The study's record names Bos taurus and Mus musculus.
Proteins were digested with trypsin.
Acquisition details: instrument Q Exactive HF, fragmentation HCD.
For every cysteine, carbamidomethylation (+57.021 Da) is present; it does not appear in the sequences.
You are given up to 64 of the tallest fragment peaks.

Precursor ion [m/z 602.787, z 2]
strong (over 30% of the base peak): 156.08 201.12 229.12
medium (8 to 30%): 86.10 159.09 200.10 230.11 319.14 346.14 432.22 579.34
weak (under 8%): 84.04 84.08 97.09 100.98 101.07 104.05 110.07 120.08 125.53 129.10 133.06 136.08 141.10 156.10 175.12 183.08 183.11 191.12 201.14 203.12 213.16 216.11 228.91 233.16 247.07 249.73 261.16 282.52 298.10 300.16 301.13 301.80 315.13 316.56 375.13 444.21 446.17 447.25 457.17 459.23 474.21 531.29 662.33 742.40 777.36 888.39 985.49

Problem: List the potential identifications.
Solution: DIAQDMVLYH
Certainty: 0.99

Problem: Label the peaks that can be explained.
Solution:
ion	m/z
imm. Q-NH3	84.04
imm. L/I	86.10
imm. Q	101.07
imm. M	104.05
imm. H	110.07
imm. Y	136.08
y(1)	156.08
AQ internal	200.10
a(2)	201.12
VL internal	213.16
b(2)	229.12
DM internal	247.07
b(3)	300.16
y(2)-H2O	301.13
AQD internal	315.13
y(2)	319.14
DMV internal	346.14
QDM internal	375.13
y(3)	432.22
y(7)-H2O++	444.21
AQDM internal	446.17
DMVL internal	459.23
y(4)	531.29
y(5)	662.33
y(6)	777.36
y(7)-NH3	888.39